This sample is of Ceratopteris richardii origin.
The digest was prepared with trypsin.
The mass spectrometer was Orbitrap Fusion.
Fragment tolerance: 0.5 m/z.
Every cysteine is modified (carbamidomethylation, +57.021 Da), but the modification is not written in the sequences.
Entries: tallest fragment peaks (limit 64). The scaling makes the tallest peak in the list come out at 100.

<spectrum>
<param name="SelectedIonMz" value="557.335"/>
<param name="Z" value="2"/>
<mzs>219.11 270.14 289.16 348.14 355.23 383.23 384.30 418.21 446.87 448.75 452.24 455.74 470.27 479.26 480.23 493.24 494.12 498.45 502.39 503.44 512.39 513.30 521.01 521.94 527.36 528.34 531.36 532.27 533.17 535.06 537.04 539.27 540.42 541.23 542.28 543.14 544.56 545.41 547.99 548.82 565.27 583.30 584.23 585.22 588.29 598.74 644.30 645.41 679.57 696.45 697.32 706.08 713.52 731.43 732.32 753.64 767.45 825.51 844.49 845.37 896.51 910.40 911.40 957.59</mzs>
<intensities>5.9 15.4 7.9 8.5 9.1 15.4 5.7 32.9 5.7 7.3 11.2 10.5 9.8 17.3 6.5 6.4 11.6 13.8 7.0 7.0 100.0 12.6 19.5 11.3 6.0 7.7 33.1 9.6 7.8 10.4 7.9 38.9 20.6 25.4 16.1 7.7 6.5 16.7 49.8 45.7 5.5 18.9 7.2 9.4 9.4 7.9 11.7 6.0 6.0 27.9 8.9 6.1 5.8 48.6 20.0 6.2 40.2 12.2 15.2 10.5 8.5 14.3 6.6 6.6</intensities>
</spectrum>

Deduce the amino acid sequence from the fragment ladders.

Precursor m/z = 557.335, charge = 2+, neutral mass = 1112.655 Da.

y ions, from the C-terminus, starting at water plus a proton (19.018):
y2 289.16: +270.14 = a gap that may be N + R (this step gives no order)
y3 418.21: +129.05 = E
y4 531.36: +113.15 = L/I
y5 644.30: +112.94 = L/I
y6 731.43: +87.13 = S
y7 844.49: +113.06 = L/I
y8 957.59: +113.10 = L/I
MH+ - last y ion: 156.07 = a gap that may be R, or G + V (this step gives no order)

The b ladder begins at 1.007 (a proton) and is read from the N-terminus:
b(n) 270.14: +269.13 = a gap that may be L/I + R (this step gives no order)
b(n) 383.23: +113.09 = L/I
b(n) 470.27: +87.04 = S
b(n) 583.30: +113.03 = L/I
b(n) 696.45: +113.15 = L/I
b(n) 825.51: +129.06 = E
MH+ minus water minus the last b ion: 270.14 = a gap that may be N + R (this step gives no order)

Result: [156.07 Da]LLSLLE[270.14 Da], incomplete where a mass is shown. L stands for leucine or isoleucine, which have the same mass.

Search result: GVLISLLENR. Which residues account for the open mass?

Gap 156.07 -> GV (156.090)
Gap 270.14 -> NR (270.144)
Total: 1112.655 Da calculated, 1112.655 Da from the precursor.

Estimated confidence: 99%
Fragment matches: b3 = 270.14, y2 = 289.16, a4 = 355.23, b4 = 383.23, b4 M+1 = 384.30, y3 = 418.21, b5-18 = 452.24, b5 = 470.27, y8^2 = 479.26, y4 = 531.36, y4 M+1 = 532.27, p-18^2 = 547.99, b6-18 = 565.27, b6 = 583.30, b6 M+1 = 584.23, y5 = 644.30, y5 M+1 = 645.41, b7 = 696.45, b7 M+1 = 697.32, y6-18 = 713.52, y6 = 731.43, y6 M+1 = 732.32, b8 = 825.51, y7 = 844.49, y7 M+1 = 845.37, y8 = 957.59